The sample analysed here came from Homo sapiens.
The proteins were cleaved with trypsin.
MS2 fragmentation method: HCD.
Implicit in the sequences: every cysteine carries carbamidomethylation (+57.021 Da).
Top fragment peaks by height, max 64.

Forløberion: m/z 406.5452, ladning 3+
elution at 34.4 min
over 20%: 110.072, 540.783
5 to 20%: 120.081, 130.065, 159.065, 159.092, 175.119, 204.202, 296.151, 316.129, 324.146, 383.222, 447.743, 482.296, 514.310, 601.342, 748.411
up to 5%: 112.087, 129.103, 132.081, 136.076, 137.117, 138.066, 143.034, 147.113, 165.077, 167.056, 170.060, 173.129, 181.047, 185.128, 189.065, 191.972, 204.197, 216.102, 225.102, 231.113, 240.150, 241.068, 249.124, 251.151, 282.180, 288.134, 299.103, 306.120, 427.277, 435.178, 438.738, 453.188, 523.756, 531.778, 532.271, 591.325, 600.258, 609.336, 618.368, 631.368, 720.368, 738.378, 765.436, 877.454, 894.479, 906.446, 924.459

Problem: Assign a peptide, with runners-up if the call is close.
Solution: HWEFSSLRR
Chance of being right: 0.99

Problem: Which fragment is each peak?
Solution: Imm-H 110.072; Imm-R-17 112.087; Imm-F 120.081; Imm-W 159.092; y1 175.119; internal WE-28 288.134; a2 296.151; internal WE 316.129; b2 324.146; y6^2 383.222; y3-17 427.277; b3-18 435.178; y7-18^2 438.738; y7^2 447.743; b3 453.188; y4-17 514.310; y8-18^2 531.778; y8-17^2 532.271; y8^2 540.783; b4 600.258; y5-17 601.342; y5 618.368; y6-17 748.411; y6 765.436; y7-17 877.454; y7 894.479

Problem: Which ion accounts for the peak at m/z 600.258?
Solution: It is b4 at m/z 600.258: the first 4 residues (HWEF), charge 1+.

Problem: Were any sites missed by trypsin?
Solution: Missed cleavages: 1; C-terminal to R8.

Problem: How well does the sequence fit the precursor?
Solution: By calculation the m/z is 406.5440, which means an error of +3.0 ppm.